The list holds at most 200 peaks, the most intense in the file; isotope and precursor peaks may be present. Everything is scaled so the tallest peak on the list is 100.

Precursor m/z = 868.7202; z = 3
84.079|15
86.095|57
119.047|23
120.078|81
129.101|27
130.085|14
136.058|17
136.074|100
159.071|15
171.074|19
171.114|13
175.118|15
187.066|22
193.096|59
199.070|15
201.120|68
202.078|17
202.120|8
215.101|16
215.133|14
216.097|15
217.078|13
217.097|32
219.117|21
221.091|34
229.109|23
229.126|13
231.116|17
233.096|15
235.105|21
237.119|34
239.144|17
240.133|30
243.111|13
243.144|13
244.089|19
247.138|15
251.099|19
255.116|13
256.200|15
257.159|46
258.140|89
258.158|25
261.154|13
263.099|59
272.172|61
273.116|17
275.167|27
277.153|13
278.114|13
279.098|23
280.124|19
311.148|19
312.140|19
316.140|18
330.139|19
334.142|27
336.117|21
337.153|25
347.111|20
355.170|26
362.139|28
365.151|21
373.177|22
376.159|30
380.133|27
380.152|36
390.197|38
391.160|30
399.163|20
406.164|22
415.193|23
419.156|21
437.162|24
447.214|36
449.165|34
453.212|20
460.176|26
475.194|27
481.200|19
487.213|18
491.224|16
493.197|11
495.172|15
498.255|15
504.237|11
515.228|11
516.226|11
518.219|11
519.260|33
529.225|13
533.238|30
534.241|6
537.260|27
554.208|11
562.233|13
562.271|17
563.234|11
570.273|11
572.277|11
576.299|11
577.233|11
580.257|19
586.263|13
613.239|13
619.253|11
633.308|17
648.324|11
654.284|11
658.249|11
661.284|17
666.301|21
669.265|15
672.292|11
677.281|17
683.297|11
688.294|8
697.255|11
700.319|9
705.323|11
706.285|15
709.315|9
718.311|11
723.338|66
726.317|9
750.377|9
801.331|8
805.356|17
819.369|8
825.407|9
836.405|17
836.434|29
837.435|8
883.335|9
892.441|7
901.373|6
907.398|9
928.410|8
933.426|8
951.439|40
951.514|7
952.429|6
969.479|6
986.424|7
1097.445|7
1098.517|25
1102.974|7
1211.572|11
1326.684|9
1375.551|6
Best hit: GASGGYSVGYDTYDLFDLGEFDQK - probable
Elemental formula: C117H162N26O42
Theoretical neutral mass: 2603.1340 Da
Error: +1.8 ppm
Order not shown by the fragments: G1-S3, S7-D14, Q23-K24
Assignments: y2 = 275.167, y3 = 390.197, y4 = 537.260, y5 = 666.301, y6 = 723.338, y7 = 836.405, y8 = 951.439, y9 = 1098.517, y10 = 1211.572, b3 = 216.097, b4 = 273.116, b5 = 330.139, b6 = 493.197, y1-H2O = 129.101, y1-NH3 = 130.085, y2-H2O = 257.159, y2-NH3 = 258.140, y3-NH3 = 373.177, y4-H2O = 519.260, y6-H2O = 705.323, y7-NH3 = 819.369, y8-H2O = 933.426, b6-H2O = 475.194, b7-H2O = 562.233, b8-H2O = 661.284, b9-H2O = 718.311, b12-H2O = 1097.445, b14-H2O = 1375.551, internal GGY = 278.114, internal GYD = 336.117, internal FDQ = 391.160, internal GYDT = 437.162, internal GEFD = 449.165, internal DTYD = 495.172, imm(K-NH3) = 84.079, imm(L/I) = 86.095, imm(F) = 120.078, imm(Y) = 136.074

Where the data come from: Sample origin: Klebsiella pneumoniae. The sample: extract: phosphopeptide enrichment. Proteins were digested with trypsin. Spectra from TripleTOF 5600.